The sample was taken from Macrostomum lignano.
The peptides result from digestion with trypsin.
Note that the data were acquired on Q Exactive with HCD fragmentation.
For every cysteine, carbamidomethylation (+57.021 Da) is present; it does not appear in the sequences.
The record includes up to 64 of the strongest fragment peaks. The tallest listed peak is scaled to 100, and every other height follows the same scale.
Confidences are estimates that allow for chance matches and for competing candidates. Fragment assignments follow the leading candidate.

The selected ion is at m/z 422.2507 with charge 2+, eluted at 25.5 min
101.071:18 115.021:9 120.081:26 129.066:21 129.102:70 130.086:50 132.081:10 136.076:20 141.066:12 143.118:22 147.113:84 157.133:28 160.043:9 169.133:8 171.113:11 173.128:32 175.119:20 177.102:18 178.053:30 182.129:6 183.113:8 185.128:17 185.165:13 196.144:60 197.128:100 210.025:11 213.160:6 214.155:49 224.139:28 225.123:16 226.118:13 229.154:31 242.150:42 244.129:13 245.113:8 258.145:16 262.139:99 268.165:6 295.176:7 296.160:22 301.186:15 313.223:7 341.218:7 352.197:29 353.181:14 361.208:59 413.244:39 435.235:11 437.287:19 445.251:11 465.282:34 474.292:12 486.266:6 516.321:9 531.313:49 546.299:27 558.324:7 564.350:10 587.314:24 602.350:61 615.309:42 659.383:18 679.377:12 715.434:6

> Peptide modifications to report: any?
Modifications to report: none.

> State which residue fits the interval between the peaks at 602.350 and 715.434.
Gap 113.084: leucine or isoleucine (L/I), residue mass 113.084.

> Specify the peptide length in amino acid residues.
The peptide has 8 residues.

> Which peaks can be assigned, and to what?
- a1, 101.071
- internal AG, 129.066
- y1-H2O, 129.102
- y1-NH3, 130.086
- internal GI-CO, 143.118
- y1, 147.113
- internal LA-CO, 157.133
- internal GI, 171.113
- internal LA, 185.128
- internal IV-CO, 185.165
- internal IV, 213.160
- a2, 214.155
- b2-H2O, 224.139
- b2-NH3, 225.123
- b2, 242.150
- y2-H2O, 244.129
- y2-NH3, 245.113
- y2, 262.139
- b3-H2O, 295.176
- b3-NH3, 296.160
- internal AGIV, 341.218
- b4-H2O, 352.197
- b4-NH3, 353.181
- y3, 361.208
- precursor-H2O^2, 413.244
- b5-H2O, 465.282
- y4, 474.292
- y5, 531.313
- b6-H2O, 564.350
- y6, 602.350
- b7-H2O, 679.377
- y7, 715.434

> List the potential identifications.
QLAGIVDK
Confidence: near certain
Not ruled out: n/a

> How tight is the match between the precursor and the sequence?
The computed m/z is 422.2504; the error is therefore +0.8 ppm.

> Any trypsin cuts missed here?
None were missed.

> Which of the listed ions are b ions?
b2.

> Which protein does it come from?
VWFA domain-containing protein (A0A1I8G8D6), residues 3624 to 3631 (not unique: other genes encoding it, 3).